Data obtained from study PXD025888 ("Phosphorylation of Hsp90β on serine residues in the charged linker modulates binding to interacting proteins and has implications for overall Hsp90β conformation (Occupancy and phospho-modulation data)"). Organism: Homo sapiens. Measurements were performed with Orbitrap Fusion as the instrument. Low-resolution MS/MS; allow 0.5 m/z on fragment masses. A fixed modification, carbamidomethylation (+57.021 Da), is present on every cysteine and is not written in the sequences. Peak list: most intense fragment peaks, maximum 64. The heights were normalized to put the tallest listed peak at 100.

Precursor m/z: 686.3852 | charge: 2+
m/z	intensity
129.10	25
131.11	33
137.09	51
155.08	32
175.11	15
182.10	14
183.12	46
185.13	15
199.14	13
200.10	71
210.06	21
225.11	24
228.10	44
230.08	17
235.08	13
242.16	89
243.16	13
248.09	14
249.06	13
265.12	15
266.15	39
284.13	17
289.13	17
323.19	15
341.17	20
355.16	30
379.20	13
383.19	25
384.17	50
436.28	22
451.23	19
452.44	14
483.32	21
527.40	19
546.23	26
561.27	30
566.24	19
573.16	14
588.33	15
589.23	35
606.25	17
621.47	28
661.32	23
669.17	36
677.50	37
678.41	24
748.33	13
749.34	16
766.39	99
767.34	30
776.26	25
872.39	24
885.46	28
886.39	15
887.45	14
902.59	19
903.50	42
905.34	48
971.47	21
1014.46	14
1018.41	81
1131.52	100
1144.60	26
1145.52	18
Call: QVLQHPWVTQK[Label:13C(6)15N(2)]
Probability correct: 99%
Also possible: nothing close
Modifications: a heavy SILAC label on K11
Formula: C57[13C]6H98N16[15N]2O16
Calculated mass: 1370.7550 Da
Precursor mass error: +0.6 ppm
Backbone bonds with an ion: 8 of 10
Protein: Ribosomal protein S6 kinase alpha-1 (RPS6KA1, Q15418)
Protein positions: 668-678
Organism: Homo sapiens
What each peak is: y1-H2O (137.09); y1 (155.08); a2 (200.10); b2-H2O (210.06); b2 (228.10); y2-H2O (265.12); y2-NH3 (266.15); b3-H2O (323.19); b3 (341.17); y3 (384.17); b4-H2O (451.23); y4 (483.32); b5-H2O (588.33); b5-NH3 (589.23); b5 (606.25); y5 (669.17); p-H2O^2 (677.50); y6-NH3 (749.34); y6 (766.39); y6 13C (767.34); b7-NH3 (872.39); y7-H2O (885.46); y7 (903.50); b8-NH3 (971.47); y8-NH3 (1014.46); y9 (1144.60); y9 13C (1145.52)